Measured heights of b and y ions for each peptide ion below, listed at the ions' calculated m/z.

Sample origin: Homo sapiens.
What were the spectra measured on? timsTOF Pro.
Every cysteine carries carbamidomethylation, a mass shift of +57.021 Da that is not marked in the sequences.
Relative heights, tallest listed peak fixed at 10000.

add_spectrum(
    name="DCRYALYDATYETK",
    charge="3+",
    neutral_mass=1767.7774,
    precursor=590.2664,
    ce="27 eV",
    mz_values=[248.160, 377.203, 540.266, 595.229, 641.314, 666.266, 779.350, 827.378, 827.383, 990.441, 1057.441],
    intensity_values=[7280, 7280, 5737, 4192, 7500, 2500, 9561, 8896, 10000, 5811, 4265],
    label=["y2", "y3", "y4", "b4", "y5", "b5", "b6", "y7", "y13^2", "y8", "b8"]
)

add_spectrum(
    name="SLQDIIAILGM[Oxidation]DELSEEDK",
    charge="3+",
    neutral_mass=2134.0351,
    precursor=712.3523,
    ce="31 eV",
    mz_values=[391.182, 444.209, 556.227, 557.293, 607.257, 641.279, 670.377, 697.821, 720.341, 733.340, 741.414, 789.882, 849.384, 854.498, 964.411, 967.582, 1111.446, 1168.467, 1171.639, 1281.552, 1465.673],
    intensity_values=[2996, 5347, 4517, 3962, 5483, 10000, 2166, 3962, 4746, 4102, 4285, 4932, 1290, 6035, 4102, 2949, 5483, 3547, 2120, 1843, 2028],
    label=["y3", "b4", "y9^2", "b5", "y5", "y11^2", "b6", "y12^2", "y6", "y13^2", "b7", "y14^2", "y7", "b8", "y8", "b9", "y9", "y10", "b11", "y11", "y13"]
)

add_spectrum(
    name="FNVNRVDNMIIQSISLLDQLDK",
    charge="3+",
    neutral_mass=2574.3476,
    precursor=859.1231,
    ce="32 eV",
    mz_values=[503.282, 545.759, 602.301, 618.309, 630.346, 631.331, 658.843, 686.888, 722.872, 731.393, 766.388, 844.477, 845.426, 866.446, 922.988, 931.509, 959.469, 1044.594, 1090.510, 1131.626, 1203.594, 1259.684, 1372.768],
    intensity_values=[5815, 7827, 6821, 10000, 8374, 8296, 8062, 6665, 7441, 3257, 5117, 2325, 9146, 8604, 6514, 3877, 7676, 4573, 4961, 4419, 1550, 7056, 3877],
    label=["y4", "b9^2", "b10^2", "y5", "y11^2", "b5", "b11^2", "y12^2", "b12^2", "y6", "b13^2", "y7", "b7", "b15^2", "b16^2", "y8", "b8", "y9", "b9", "y10", "b10", "y11", "y12"]
)

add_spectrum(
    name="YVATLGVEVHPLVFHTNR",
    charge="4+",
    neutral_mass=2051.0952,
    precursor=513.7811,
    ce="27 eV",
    mz_values=[263.139, 390.210, 435.224, 492.275, 527.268, 560.804, 610.338, 674.337, 674.860, 704.398, 724.394, 752.905, 763.424, 773.405, 809.447, 859.970, 886.489, 939.499, 983.542, 1120.601],
    intensity_values=[1731, 2756, 2788, 4905, 6665, 2244, 3430, 8462, 2661, 2275, 2532, 10000, 3750, 1506, 2532, 3879, 2756, 2340, 2468, 5674],
    label=["b2", "y3", "b4", "y8^2", "y4", "y9^2", "y10^2", "y5", "y11^2", "b7", "y12^2", "y13^2", "b14^2", "y6", "y14^2", "y15^2", "y7", "b17^2", "y8", "y9"]
)

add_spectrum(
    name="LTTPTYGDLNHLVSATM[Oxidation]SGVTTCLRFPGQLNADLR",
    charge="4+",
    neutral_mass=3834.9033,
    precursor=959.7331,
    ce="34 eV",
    mz_values=[288.203, 492.267, 514.287, 663.838, 677.350, 756.888, 792.407, 830.933, 881.457, 959.502, 959.964, 983.527, 1003.018],
    intensity_values=[1854, 2480, 1697, 2949, 235, 1279, 3159, 2742, 3838, 1671, 10000, 1749, 2637],
    label=["y2", "y9^2", "b5", "b12^2", "b6", "b14^2", "b15^2", "y14^2", "y15^2", "y17^2", "b18^2", "y9", "y18^2"]
)

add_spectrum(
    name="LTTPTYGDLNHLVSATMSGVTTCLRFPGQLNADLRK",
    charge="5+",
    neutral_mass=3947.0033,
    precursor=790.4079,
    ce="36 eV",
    mz_values=[215.139, 316.187, 416.298, 479.277, 531.325, 556.315, 602.362, 607.296, 716.405, 734.372, 756.888, 764.441, 829.489, 842.931, 844.457, 894.981, 908.451, 945.504, 962.483, 995.039, 1014.569, 1023.549, 1030.012, 1067.065, 1132.586, 1183.109, 1262.144, 1311.678],
    intensity_values=[3740, 3186, 7778, 3296, 7446, 1888, 3630, 5039, 4111, 3259, 3555, 5444, 4111, 2111, 5000, 3147, 2444, 10000, 4260, 2666, 2888, 3740, 4038, 3816, 2556, 3296, 2000, 1630],
    label=["b2", "b3", "y3", "y8^2", "y4", "y10^2", "y5", "b11^2", "y6", "b7", "b14^2", "y13^2", "y7", "b16^2", "y14^2", "y15^2", "b17^2", "y16^2", "b9", "y17^2", "y9", "y18^2", "b20^2", "y19^2", "y20^2", "y21^2", "y23^2", "y24^2"]
)

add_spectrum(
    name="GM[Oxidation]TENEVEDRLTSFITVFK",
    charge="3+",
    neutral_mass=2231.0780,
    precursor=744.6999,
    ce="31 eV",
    mz_values=[294.181, 435.154, 494.297, 606.361, 728.396, 777.930, 841.482, 899.473, 942.529, 963.994, 1014.518],
    intensity_values=[5327, 4971, 5444, 6094, 5679, 10000, 3196, 7632, 5146, 5679, 5029],
    label=["y2", "b4", "y4", "y10^2", "y12^2", "y13^2", "y7", "y15^2", "y8", "y16^2", "y17^2"]
)

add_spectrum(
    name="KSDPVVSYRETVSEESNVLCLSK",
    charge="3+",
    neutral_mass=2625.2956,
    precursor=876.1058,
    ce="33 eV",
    mz_values=[331.161, 507.260, 527.282, 681.357, 719.412, 875.936, 876.446, 954.453, 1148.578, 1178.572, 1249.608],
    intensity_values=[3462, 5771, 4846, 10000, 4153, 4768, 4307, 5615, 4385, 4768, 5308],
    label=["b3", "y4", "b5", "b12^2", "y6", "y15^2", "b8", "b17^2", "y20^2", "y10", "y22^2"]
)

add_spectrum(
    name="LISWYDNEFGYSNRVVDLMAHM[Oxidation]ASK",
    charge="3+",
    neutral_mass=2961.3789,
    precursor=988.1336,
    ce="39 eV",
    mz_values=[314.207, 500.287, 589.276, 663.350, 687.355, 744.377, 778.377, 897.935, 904.438, 972.468, 1021.463, 1035.990, 1093.012, 1118.533, 1150.525, 1168.531, 1232.057, 1325.097, 1368.613],
    intensity_values=[7310, 6001, 4614, 4614, 10000, 6152, 4231, 1538, 3076, 7231, 1384, 6152, 5000, 2307, 7617, 4614, 6230, 6616, 7925],
    label=["b3", "b4", "y5", "b5", "y12^2", "y13^2", "b6", "y16^2", "y8", "b16^2", "b8", "y18^2", "y19^2", "y10", "y20^2", "b9", "y21^2", "y22^2", "y23^2"]
)